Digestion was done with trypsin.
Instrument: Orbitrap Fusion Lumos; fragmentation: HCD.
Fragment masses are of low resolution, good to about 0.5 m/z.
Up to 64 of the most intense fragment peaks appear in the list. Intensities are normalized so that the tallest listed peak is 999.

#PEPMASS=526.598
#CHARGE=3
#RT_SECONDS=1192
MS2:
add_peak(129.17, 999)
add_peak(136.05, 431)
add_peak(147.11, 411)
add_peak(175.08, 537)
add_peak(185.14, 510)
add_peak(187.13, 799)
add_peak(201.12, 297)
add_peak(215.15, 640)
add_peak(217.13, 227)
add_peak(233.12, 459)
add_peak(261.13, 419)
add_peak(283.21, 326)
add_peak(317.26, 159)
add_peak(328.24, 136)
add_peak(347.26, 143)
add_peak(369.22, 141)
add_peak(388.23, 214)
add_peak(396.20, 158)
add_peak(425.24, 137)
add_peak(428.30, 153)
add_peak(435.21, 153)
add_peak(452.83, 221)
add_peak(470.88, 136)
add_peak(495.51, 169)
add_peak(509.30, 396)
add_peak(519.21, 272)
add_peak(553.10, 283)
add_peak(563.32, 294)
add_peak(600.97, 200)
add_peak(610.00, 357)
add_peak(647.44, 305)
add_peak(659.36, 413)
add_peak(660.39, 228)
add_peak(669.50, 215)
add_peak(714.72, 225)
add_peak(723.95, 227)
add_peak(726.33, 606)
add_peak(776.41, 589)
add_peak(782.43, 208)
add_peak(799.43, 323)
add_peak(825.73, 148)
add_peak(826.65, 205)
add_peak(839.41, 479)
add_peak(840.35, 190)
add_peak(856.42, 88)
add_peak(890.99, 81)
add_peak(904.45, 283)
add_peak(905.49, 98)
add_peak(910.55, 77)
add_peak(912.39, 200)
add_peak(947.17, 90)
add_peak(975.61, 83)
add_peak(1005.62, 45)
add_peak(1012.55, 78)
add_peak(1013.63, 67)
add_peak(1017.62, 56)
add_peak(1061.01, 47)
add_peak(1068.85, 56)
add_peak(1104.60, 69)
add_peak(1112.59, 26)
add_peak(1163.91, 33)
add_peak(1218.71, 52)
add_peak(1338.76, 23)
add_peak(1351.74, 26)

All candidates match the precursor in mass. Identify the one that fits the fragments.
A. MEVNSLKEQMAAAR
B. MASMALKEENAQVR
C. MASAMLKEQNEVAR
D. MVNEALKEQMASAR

Choice A, MEVNSLKEQMAAAR.

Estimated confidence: 99%
Peak labels: 175.08 y1, 233.12 a2, 261.13 b2, 317.26 y3, 369.22 y10+++, 388.23 y4, 452.83 y8++, 509.30 y9++, 519.21 y5, 553.10 y10++, 600.97 y11-H2O++, 610.00 y11++, 647.44 y6, 659.36 y12++, 723.95 y13++, 776.41 y7, 904.45 y8, 905.49 y8 13C, 1017.62 y9, 1104.60 y10, 1218.71 y11